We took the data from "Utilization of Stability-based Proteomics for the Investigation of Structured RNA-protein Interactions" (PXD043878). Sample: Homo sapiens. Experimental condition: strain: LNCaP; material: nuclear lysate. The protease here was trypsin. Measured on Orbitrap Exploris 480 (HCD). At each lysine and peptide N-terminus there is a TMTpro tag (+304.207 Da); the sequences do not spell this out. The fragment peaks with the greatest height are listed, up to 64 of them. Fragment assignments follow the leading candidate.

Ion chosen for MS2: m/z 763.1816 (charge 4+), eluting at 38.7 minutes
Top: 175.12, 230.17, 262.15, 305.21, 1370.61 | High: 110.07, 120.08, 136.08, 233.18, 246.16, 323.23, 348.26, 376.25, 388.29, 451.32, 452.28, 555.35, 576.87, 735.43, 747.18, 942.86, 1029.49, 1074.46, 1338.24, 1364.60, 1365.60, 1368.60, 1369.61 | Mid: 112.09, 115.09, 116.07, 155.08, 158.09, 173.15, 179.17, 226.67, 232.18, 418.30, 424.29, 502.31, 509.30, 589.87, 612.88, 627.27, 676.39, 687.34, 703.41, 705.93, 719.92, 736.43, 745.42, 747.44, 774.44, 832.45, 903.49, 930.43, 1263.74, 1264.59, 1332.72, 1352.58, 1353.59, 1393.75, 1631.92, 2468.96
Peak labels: 175.12 (y1) | 703.41 (y6) | 832.45 (y7) | 903.49 (y8) | 376.25 (b1) | 612.88 (b6++) | 719.92 (b8++) | 1338.24 (b16++) | 158.09 (y1-NH3) | 348.26 (a1) | 747.18 (precursor-CH4SO++++) | 112.09 (imm R-NH3) | 305.21 (whole tag) | 747.44 (precursor-CH4SO++++ 13C)
Proposed peptide: ASTKVEVDM[Oxidation]EKAESLQVTR
Est. probability: 90%
Formula: C112[13C]21H228N28[15N]6O43S
Calculated monoisotopic mass: 3048.6947 Da
Mass error: +0.9 ppm
Share of listed intensity explained: 24%
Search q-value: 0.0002
From protein: Vesicle-fusing ATPase (NSF, P46459)
Taxon: Homo sapiens
Residues whose order the peaks leave open: S2-E6, V7-D8, M9-K11, S14-Q16, V17-T18